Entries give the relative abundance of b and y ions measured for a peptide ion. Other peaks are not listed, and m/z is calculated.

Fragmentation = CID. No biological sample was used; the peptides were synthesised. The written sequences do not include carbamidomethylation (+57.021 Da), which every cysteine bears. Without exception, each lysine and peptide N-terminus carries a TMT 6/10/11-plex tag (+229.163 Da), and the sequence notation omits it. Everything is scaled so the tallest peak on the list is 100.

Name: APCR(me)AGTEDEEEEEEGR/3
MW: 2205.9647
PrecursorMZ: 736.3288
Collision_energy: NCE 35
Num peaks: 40
232.140 10 y2+
301.207 11 b1+
361.183 10 y3+
364.707 3 b4++
400.226 3 b5++
428.737 2 b6++
479.261 2 b7++
490.226 11 y4+
503.702 1 y8++
543.782 16 b8++
558.291 7 b3+
601.295 100 b9++
619.268 15 y5+
665.817 22 b10++
676.260 4 y11++
704.771 61 y12++
728.407 10 b4+
730.338 7 b11++
740.290 1 y13++
748.311 10 y6+
794.859 30 b12++
799.445 1 b5+
825.348 5 y14++
856.466 1 b6+
859.380 41 b13++
877.353 11 y7+
905.363 1 y15++
923.902 43 b14++
953.890 39 y16++
957.514 1 b7+
988.423 61 b15++
1006.396 35 y8+
1016.934 9 b16++
1086.556 2 b8+
1121.423 10 y9+
1201.583 2 b9+
1250.465 2 y10+
1351.513 2 y11+
1408.535 3 y12+
1479.572 3 y13+

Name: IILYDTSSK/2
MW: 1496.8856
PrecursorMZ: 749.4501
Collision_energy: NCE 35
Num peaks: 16
343.254 35 b1+
376.276 23 y1+
456.338 46 b2+
463.308 10 y2+
550.340 13 y3+
569.422 46 b3+
651.387 100 y4+
732.486 31 b4+
766.414 31 y5+
847.513 99 b5+
929.478 62 y6+
948.560 10 b6+
1035.592 8 b7+
1042.562 59 y7+
1122.624 8 b8+
1155.646 60 y8+

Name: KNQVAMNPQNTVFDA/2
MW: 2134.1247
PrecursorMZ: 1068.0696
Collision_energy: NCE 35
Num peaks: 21
587.428 4 b1+
622.863 10 b7++
671.389 4 b8++
701.471 2 b2+
735.419 13 b9++
792.440 20 b10++
794.368 1 y7+
829.530 9 b3+
842.964 24 b11++
891.421 16 y8+
892.498 30 b12++
928.598 16 b4+
966.032 30 b13++
999.635 15 b5+
1005.464 4 y9+
1023.546 100 b14++
1130.676 24 b6+
1207.541 1 y11+
1244.719 66 b7+
1469.830 6 b9+
1583.873 2 b10+

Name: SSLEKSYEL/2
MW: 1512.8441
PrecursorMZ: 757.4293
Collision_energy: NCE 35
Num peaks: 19
261.145 1 y2+
317.202 5 b1+
404.234 6 b2+
499.274 4 y6++
502.313 16 b5++
511.240 8 y4+
517.318 5 b3+
545.829 22 b6++
555.816 12 y7++
599.332 9 y8++
627.361 42 b7++
646.361 18 b4+
691.882 100 b8++
868.498 18 y5+
997.540 7 y6+
1003.619 3 b5+
1090.651 1 b6+
1110.624 5 y7+
1197.656 11 y8+